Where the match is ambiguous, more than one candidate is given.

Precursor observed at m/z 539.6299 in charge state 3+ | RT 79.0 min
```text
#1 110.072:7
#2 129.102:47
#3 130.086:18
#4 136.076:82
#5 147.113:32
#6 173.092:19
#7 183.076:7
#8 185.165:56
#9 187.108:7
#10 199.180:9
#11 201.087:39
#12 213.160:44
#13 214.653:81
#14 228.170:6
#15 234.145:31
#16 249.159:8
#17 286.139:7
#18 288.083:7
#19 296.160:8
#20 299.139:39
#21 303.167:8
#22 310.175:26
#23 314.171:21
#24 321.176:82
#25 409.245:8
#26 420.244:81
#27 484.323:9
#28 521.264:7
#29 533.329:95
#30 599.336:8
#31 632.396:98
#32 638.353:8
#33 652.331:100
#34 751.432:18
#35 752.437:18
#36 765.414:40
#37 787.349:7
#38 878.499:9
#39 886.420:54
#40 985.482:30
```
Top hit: VKEELGDDVVIVSSK [0.99]
Modifications: none
Monoisotopic mass: 1615.8669 Da
Error: +0.6 ppm
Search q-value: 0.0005
Protein match: Flagellar biosynthesis protein FlhF (NAMH_1350, B9L5V5)
Location: 18-32
Residues whose order the peaks leave open: V1-K2, E3-L5, G6-D8
Ion assignments:
| m/z | ion |
|---|---|
| 147.113 | y(1) |
| 234.145 | y(2) |
| 321.176 | y(3) |
| 420.244 | y(4) |
| 533.329 | y(5) |
| 632.396 | y(6) |
| 228.170 | b(2) |
| 599.336 | b(5) |
| 886.420 | b(8) |
| 985.482 | b(9) |
| 129.102 | y(1)-H2O |
| 130.086 | y(1)-NH3 |
| 303.167 | y(3)-H2O |
| 638.353 | b(6)-H2O |
| 185.165 | internal VI-CO |
| 187.108 | internal VS |
| 213.160 | internal VI |
| 286.139 | internal LGD |
| 288.083 | internal GDD |
| 314.171 | internal DVV |

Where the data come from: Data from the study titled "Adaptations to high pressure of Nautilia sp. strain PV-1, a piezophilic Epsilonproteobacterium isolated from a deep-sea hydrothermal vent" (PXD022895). Sample origin: Nautilia sp. PV-1. Sample details: strain: PV-1; material: cells; genome: NZ_CP026530. Proteins were proteolysed with trypsin. Instrument of acquisition: Q Exactive HF.